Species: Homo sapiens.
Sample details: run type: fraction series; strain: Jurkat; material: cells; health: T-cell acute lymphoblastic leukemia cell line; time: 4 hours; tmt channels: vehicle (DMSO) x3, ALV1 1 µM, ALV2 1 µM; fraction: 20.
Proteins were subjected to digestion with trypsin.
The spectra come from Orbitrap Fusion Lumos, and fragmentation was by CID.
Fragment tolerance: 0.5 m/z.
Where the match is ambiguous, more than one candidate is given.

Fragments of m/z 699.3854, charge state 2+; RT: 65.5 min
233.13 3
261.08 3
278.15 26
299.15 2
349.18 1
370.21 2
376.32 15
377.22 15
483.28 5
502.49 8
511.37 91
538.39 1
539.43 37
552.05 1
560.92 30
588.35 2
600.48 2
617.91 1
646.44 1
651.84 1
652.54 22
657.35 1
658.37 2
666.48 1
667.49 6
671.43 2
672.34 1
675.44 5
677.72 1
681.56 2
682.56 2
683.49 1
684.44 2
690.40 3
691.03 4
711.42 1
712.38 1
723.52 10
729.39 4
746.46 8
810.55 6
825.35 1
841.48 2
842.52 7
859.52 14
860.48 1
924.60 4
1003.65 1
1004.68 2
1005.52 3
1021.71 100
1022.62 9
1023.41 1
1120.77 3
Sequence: YNVPNSAIYK[TMT6plex] (confident)
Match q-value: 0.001
From protein: Protein polybromo-1 (PBRM1, Q86U86)
Position in protein: 462-471
Organism: Homo sapiens
Observed mass: 1396.756 Da
Annotation:
261.08: b2-NH3
278.15: b2
376.32: y1
377.22: b3
502.49: y7-H2O++
511.37: y7++
539.43: y2
560.92: y8++
588.35: b5
652.54: y3
675.44: b6
690.40: precursor-H2O++
723.52: y4
729.39: b7-NH3
746.46: b7
810.55: y5
842.52: b8-NH3
859.52: b8
860.48: b8 isotope
924.60: y6
1005.52: b9-NH3
1021.71: y7
1022.62: b9
1120.77: y8